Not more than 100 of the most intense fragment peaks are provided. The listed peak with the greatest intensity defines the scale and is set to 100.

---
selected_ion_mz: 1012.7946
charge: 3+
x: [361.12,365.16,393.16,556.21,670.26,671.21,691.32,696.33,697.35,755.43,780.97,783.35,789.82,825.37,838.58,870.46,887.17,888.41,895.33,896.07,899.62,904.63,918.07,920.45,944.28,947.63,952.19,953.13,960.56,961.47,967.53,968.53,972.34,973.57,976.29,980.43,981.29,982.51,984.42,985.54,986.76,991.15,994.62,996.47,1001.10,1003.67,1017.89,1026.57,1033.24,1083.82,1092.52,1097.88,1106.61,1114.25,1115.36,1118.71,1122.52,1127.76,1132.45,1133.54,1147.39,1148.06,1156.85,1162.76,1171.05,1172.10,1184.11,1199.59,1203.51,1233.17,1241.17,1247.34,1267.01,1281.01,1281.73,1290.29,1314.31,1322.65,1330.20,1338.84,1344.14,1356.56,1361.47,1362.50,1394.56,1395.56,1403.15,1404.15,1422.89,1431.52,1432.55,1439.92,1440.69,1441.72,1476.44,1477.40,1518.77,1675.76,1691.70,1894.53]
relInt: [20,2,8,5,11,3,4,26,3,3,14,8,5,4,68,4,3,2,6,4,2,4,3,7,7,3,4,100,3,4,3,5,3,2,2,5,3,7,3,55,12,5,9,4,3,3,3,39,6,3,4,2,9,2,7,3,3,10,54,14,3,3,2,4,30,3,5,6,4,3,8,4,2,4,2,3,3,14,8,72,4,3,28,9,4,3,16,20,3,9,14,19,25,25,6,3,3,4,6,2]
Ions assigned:
* 361.12 = y3
* 696.33 = y6
* 825.37 = y7
* 972.34 = y8
* 1132.45 = y9
* 1247.34 = y10
* 1361.47 = y11
* 1476.44 = y12
* 1026.57 = y15^2
* 1127.76 = y17^2
* 1184.11 = y18^2
* 1241.17 = y19^2
* 1322.65 = y20^2
* 393.16 = b1
* 556.21 = b2
* 670.26 = b3
* 783.35 = b4
* 870.46 = b5
* 985.54 = b6
* 1203.51 = b8
* 780.97 = b9^2
* 1675.76 = b10
* 838.58 = b10^2
* 1106.61 = b14^2
* 1171.05 = b15^2
* 1199.59 = b16^2
* 1281.01 = b17^2
* 1338.84 = b18^2
* 1403.15 = b19^2
* 1431.52 = b20^2
* 967.53 = b6-H2O
* 365.16 = a1
* 755.43 = a4
* 953.13 = b12^2 or y14^2
* 671.21 = b3 iso1
* 697.35 = y6 iso1
* 1133.54 = y9 iso1
* 1362.50 = y11 iso1
* 1477.40 = y12 iso1
ID: (tmt)-YYNISDFAK(tmt)DNDC(cam)FEGYDEGR
Chance of being right: 0.99
Close rivals: n/a
Calculated monoisotopic mass: 3035.3649 Da; Intensity explained: 68%; Bonds covered: 19 of 20; Taxon: Saccharomyces cerevisiae

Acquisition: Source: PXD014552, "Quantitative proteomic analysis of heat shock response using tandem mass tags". Biological source: Saccharomyces cerevisiae. Fragment masses are of low resolution, good to about 0.5 m/z.